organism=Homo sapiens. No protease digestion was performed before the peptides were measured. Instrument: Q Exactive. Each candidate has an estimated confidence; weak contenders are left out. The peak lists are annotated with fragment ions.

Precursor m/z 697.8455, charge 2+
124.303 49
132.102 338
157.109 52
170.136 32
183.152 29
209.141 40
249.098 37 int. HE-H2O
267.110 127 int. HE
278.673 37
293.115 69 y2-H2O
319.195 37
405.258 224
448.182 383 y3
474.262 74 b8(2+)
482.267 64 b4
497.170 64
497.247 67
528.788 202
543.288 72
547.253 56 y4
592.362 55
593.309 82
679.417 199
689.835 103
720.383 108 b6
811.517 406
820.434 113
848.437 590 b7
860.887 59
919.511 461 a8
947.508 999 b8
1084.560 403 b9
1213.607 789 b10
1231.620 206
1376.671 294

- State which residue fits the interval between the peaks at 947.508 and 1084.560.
  Observed difference: 137.052. Matching residue: histidine (H). Residue mass: 137.059.

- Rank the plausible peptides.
  RPVETHQVHEY [firm, 99%]

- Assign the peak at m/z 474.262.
  The ion at m/z 474.262 is b8(2+), corresponding to the first 8 residues (RPVETHQV), charge 2+.